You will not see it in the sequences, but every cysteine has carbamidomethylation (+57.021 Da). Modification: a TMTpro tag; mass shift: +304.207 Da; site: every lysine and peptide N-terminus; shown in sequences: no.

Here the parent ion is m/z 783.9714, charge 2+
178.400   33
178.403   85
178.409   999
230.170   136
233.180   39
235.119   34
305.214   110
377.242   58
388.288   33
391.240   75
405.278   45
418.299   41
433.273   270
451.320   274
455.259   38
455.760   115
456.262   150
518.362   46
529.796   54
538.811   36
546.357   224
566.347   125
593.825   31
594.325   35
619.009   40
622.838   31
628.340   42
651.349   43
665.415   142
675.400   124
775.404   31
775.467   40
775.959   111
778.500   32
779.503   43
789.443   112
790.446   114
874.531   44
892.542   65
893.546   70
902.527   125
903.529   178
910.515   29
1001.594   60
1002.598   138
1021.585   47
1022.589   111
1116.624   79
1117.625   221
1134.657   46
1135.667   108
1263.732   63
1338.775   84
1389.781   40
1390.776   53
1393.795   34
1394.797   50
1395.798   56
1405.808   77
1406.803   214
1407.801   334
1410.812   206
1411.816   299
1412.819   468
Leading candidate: QIENIVDK 0.99
Error: +0.5 ppm
Matched intensity: 29%
Cleavages seen: 7 of 7
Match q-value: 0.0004
Protein: Large subunit GTPase 1 homolog (LSG1, Q9H089)
Species: Homo sapiens
Precursor neutral mass: 1565.928 Da
Order not shown by the fragments: none
Peaks accounted for: 451.32 y1, 566.35 y2, 665.42 y3, 778.50 y4, 892.54 y5, 1021.59 y6, 433.27 b1, 546.36 b2, 675.40 b3, 789.44 b4, 902.53 b5, 1001.59 b6, 1116.62 b7, 874.53 y5-H2O, 405.28 a1, 518.36 a2, 305.21 intact tag, 790.45 b4 isotope, 893.55 y5 isotope

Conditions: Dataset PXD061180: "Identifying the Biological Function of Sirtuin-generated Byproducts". Taxonomy: Homo sapiens. Sample details: strain: HCT116; material: cell lysate; extract: soluble fraction after 48-58 °C heat gradient; multiplexed treatments: water control, O-acetyl-ADP-ribose, ADP-ribose, nicotinamide, NAD, AMP (1 mM each). Proteins were cut into peptides with trypsin. MS2 spectra: HCD, acquired on Orbitrap Fusion Lumos.